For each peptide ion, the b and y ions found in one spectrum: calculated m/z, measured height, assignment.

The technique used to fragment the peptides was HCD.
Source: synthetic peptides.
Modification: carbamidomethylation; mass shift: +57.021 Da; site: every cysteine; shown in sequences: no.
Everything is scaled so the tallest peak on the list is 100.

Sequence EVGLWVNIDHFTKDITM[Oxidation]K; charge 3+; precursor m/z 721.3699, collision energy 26
229.118 / 17% [b2]
286.140 / 11% [b3]
395.196 / 1% [y3]
399.224 / 7% [b4]
500.263 / 2% [y8²⁺]
508.280 / 3% [y4]
568.792 / 5% [y9²⁺]
585.303 / 5% [b5]
623.307 / 3% [y5]
626.306 / 7% [y10²⁺]
655.830 / 4% [b11²⁺]
682.848 / 3% [y11²⁺]
684.372 / 3% [b6]
739.869 / 43% [y12²⁺]
789.403 / 65% [y13²⁺]
882.443 / 100% [y14²⁺]
938.985 / 8% [y15²⁺]
967.496 / 78% [y16²⁺]
999.518 / 3% [y8]
1251.604 / 1% [y10]

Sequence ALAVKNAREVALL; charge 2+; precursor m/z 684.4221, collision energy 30
132.102 / 13% [y1]
185.128 / 62% [b2]
245.186 / 20% [y2]
256.166 / 100% [b3]
355.234 / 18% [b4]
477.280 / 16% [b9²⁺]
507.309 / 15% [y9²⁺]
526.814 / 49% [b10²⁺]
556.843 / 18% [y10²⁺]
562.333 / 77% [b11²⁺]
592.362 / 27% [y11²⁺]
597.372 / 4% [b6]
618.875 / 75% [b12²⁺]
648.904 / 13% [y12²⁺]
700.435 / 6% [y6]
771.472 / 14% [y7]
885.515 / 58% [y8]
1013.610 / 67% [y9]
1052.621 / 20% [b10]
1112.679 / 19% [y10]
1123.658 / 14% [b11]
1183.716 / 18% [y11]
1236.742 / 5% [b12]

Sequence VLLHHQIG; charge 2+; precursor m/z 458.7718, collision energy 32
189.123 / 27% [y2]
213.160 / 99% [b2]
296.154 / 9% [y5²⁺]
300.684 / 3% [b5²⁺]
317.182 / 10% [y3]
326.244 / 3% [b3]
352.696 / 19% [y6²⁺]
364.714 / 63% [b6²⁺]
409.238 / 22% [y7²⁺]
421.256 / 6% [b7²⁺]
454.241 / 100% [y4]
463.303 / 25% [b4]
591.300 / 66% [y5]
600.362 / 58% [b5]
704.384 / 61% [y6]
728.420 / 57% [b6]
817.468 / 25% [y7]

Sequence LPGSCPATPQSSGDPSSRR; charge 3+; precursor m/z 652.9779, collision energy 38
175.119 / 26% [y1]
211.144 / 7% [b2]
268.166 / 4% [b3]
301.672 / 90% [y5²⁺]
355.198 / 3% [b4]
418.252 / 1% [y3]
474.728 / 1% [y9²⁺]
505.284 / 2% [y4]
515.228 / 3% [b5]
587.284 / 33% [y11²⁺]
602.337 / 100% [y5]
637.808 / 13% [y12²⁺]
673.326 / 14% [y13²⁺]
683.318 / 1% [b7]
721.853 / 92% [y14²⁺]
784.366 / 3% [b8]
801.868 / 16% [y15²⁺]
845.384 / 18% [y16²⁺]
861.417 / 1% [y8]
873.895 / 57% [y17²⁺]
922.421 / 11% [y18²⁺]
948.449 / 1% [y9]
1173.561 / 8% [y11]